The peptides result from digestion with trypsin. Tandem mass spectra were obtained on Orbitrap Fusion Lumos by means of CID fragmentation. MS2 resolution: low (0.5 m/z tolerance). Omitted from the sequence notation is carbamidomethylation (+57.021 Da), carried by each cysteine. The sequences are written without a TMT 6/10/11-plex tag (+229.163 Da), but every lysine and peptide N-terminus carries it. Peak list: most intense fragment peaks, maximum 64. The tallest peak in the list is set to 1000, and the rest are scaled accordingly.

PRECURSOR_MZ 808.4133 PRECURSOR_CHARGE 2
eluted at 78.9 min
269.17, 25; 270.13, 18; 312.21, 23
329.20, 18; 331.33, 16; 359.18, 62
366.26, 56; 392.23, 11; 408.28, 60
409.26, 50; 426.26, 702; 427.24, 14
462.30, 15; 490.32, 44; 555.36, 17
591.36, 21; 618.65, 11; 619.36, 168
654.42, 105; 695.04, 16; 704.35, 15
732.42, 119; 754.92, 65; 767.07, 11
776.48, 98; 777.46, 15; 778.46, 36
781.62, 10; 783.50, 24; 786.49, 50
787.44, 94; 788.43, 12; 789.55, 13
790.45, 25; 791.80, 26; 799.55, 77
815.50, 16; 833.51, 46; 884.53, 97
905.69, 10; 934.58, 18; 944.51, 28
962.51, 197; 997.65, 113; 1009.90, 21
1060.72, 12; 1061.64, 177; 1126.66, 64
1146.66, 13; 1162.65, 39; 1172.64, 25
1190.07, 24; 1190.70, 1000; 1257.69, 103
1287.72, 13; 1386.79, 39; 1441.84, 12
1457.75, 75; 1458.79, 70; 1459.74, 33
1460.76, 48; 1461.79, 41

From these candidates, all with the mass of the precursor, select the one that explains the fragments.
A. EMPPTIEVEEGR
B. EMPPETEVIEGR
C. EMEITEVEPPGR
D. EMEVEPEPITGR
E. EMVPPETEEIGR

C. Series b and y, matched ions: 5 for A, 5 for B, 20 for C, 8 for D and 8 for E.

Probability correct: 0.99
Marked peaks: 312.21 y3-NH3 | 331.33 a1 | 359.18 b1 | 408.28 y4-H2O | 426.26 y4 | 427.24 y4+i | 462.30 a2 | 490.32 b2 | 555.36 y5 | 591.36 a3 | 619.36 b3 | 654.42 y6 | 732.42 b4 | 783.50 y7 | 799.55 prec-H2O^2 | 815.50 b5-H2O | 833.51 b5 | 884.53 y8 | 944.51 b6-H2O | 962.51 b6 | 997.65 y9 | 1061.64 b7 | 1126.66 y10 | 1162.65 a8 | 1172.64 b8-H2O | 1190.70 b8 | 1257.69 y11 | 1287.72 b9